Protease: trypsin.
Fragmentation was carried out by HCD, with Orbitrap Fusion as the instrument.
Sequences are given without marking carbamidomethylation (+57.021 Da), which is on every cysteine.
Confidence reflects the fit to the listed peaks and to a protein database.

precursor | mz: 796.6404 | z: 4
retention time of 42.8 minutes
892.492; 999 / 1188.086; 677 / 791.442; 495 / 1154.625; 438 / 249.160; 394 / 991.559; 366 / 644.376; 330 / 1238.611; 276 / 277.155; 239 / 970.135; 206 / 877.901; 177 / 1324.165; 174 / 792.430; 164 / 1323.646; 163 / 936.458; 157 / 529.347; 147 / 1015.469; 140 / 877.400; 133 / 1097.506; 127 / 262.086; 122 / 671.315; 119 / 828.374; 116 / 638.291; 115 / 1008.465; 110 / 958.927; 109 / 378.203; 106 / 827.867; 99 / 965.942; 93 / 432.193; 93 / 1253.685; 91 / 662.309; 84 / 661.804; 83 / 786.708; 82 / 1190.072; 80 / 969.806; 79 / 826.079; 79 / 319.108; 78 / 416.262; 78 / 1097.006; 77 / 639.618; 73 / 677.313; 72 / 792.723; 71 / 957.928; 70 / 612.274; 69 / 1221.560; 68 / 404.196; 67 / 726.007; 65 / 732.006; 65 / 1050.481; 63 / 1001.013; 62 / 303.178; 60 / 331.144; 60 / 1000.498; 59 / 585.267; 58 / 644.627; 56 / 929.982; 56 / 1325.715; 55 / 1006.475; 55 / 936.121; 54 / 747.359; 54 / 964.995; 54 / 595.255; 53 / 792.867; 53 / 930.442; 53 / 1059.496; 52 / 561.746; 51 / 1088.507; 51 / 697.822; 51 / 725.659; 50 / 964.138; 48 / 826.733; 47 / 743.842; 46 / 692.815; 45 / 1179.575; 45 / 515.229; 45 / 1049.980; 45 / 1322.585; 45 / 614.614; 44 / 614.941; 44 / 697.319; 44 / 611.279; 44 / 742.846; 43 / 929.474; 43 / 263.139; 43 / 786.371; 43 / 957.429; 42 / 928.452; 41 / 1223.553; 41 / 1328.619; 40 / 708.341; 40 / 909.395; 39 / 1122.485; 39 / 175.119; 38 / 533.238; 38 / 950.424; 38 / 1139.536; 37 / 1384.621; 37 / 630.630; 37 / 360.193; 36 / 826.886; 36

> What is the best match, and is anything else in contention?
* IYTCGITPYDAAHMGHAAVYVTFDLLQR	0.99

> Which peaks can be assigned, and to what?
175.12: y1; 249.16: a2; 262.09: int. TC; 263.14: int. VY; 277.16: b2; 303.18: y2; 319.11: int. TCG; 331.14: int. CGI; 360.19: b3-H2O; 378.20: b3; 416.26: y3; 432.19: int. TCGI; 529.35: y4; 595.26: b5; 644.38: y5; 677.31: b19+++; 708.34: b6; 791.44: y6; 826.08: y22+++; 892.49: y7; 929.47: y16++; 929.98: y16++ M+1; 936.12: y25+++; 936.46: y25+++ M+1; 965.00: y17++; 965.94: b18++; 969.81: y26+++; 970.14: y26+++ M+1; 991.56: y8; 1006.48: b19-H2O++; 1015.47: b19++; 1097.01: b20++; 1097.51: b20++ M+1; 1154.63: y9; 1179.58: y21-NH3++; 1188.09: y21++; 1238.61: y22++; 1253.69: y10

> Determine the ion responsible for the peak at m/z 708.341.
m/z 708.341 is b6: the first 6 residues (IYTCGI), charge 1+.

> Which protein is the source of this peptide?
L-cysteine:1D-myo-inositol 2-amino-2-deoxy-alpha-D-glucopyranoside ligase (mshC, A0A0D8FY50), residues 22 to 49.

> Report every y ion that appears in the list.
y1, y2, y3, y4, y5, y6, y7, y8, y9, y10, y16, y17, y21, y22, y25 and y26.

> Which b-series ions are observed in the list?
b2, b3, b5, b6, b18, b19 and b20.